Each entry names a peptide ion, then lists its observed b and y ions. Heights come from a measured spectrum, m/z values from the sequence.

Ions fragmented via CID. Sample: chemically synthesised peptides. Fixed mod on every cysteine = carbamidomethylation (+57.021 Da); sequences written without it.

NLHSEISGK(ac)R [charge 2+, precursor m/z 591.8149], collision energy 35
175.1190/1[y1] 228.1343/1[b2] 347.6796/3[b6(2+)] 365.1932/10[b3] 366.2060/2[y6(2+)]
402.2459/6[y3] 452.2252/4[b4] 478.2514/100[y8(2+)] 489.2780/14[y4] 504.7591/1[b9(2+)]
534.7935/10[y9(2+)] 581.2678/5[b5] 602.3621/10[y5] 694.3519/7[b6] 731.4046/11[y6]
781.3839/4[b7] 818.4366/40[y7] 955.4955/12[y8] 1008.5109/3[b9]

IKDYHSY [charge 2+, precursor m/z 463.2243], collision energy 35
182.0812/30[y1] 242.1863/17[b2] 269.1132/24[y2] 329.1714/4[b5(2+)] 357.2133/11[b3]
372.6874/25[b6(2+)] 406.1721/8[y3] 406.6823/54[y6(2+)] 520.2766/2[b4] 569.2354/15[y4]
657.3355/28[b5] 684.2624/100[y5] 744.3675/21[b6] 812.3574/15[y6]

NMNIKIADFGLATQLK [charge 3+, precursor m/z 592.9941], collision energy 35
245.1552/2[y4(2+)] 246.0907/17[b2] 260.1969/8[y2] 280.6738/1[y5(2+)] 301.1600/2[b5(2+)]
337.2158/7[y6(2+)] 357.7020/3[b6(2+)] 360.1336/4[b3] 365.7265/4[y7(2+)] 388.2554/12[y3]
393.2206/6[b7(2+)] 439.2607/13[y8(2+)] 450.7340/10[b8(2+)] 473.2177/3[b4] 489.3031/63[y4]
496.7742/10[y9(2+)] 524.2682/38[b9(2+)] 532.2928/11[y10(2+)] 552.7789/34[b10(2+)] 560.3402/100[y5]
601.3126/13[b5] 609.3210/20[b11(2+)] 644.8395/34[b12(2+)] 673.4243/35[y6] 695.3634/19[b13(2+)]
709.4243/27[y13(2+)] 714.3967/18[b6] 730.4457/57[y7] 759.3927/9[b14(2+)] 766.4457/45[y14(2+)]
785.4338/13[b7] 815.9347/15[b15(2+)] 831.9660/2[y15(2+)] 877.5142/8[y8] 900.4608/11[b8]
992.5411/7[y9] 1047.5292/4[b9] 1063.5782/3[y10] 1104.5507/6[b10]

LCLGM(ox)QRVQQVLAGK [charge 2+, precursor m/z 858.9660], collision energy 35
274.1220/10[b2] 275.1714/50[y3] 372.2242/20[y7(2+)] 387.2061/50[b3] 388.2554/60[y4]
444.2275/20[b4] 487.3239/35[y5] 499.8089/5[y9(2+)] 563.8382/20[y10(2+)] 591.2629/15[b5]
615.3824/60[y6] 637.3559/25[y11(2+)] 665.8666/70[y12(2+)] 719.3215/20[b6] 721.8840/60[b12(2+)]
722.4086/30[y13(2+)] 743.4410/50[y7] 757.4025/45[b13(2+)] 785.9133/65[b14(2+)] 802.4240/35[y14(2+)]
842.5094/100[y8] 875.4226/20[b7] 974.4910/45[b8] 998.6105/20[y9] 1102.5496/30[b9]
1126.6691/15[y10] 1230.6082/50[b10] 1273.7045/15[y11] 1329.6766/85[b11] 1330.7260/55[y12]
1442.7606/80[b12] 1443.8101/50[y13] 1513.7977/50[b13] 1570.8192/20[b14]

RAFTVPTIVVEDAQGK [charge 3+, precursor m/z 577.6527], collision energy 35
204.1343/9[y2] 332.1928/9[y3] 373.6876/18[y7(2+)] 387.2189/5[b7(2+)] 403.2299/14[y4]
423.2218/18[y8(2+)] 443.7609/36[b8(2+)] 479.7638/9[y9(2+)] 493.2951/100[b9(2+)] 518.2569/55[y5]
542.8293/77[b10(2+)] 607.3506/23[b11(2+)] 647.2995/82[y6] 664.8641/14[b12(2+)] 700.3826/23[b13(2+)]
746.3679/86[y7] 752.4063/82[y14(2+)] 764.4119/45[b14(2+)] 773.4304/18[b7] 845.4363/41[y8]
886.5145/27[b8] 985.5829/23[b9]

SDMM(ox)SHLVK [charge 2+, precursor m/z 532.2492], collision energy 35
203.0663/4[b2] 246.1812/15[y2] 334.1067/5[b3] 359.2653/11[y3] 409.6622/4[b7(2+)]
431.2197/100[y7(2+)] 459.1964/1[b8(2+)] 481.1421/5[b4] 488.7332/18[y8(2+)] 496.3242/11[y4]
583.3562/30[y5] 705.2331/8[b6] 730.3916/22[y6] 818.3171/26[b7] 861.4321/14[y7]
917.3856/46[b8]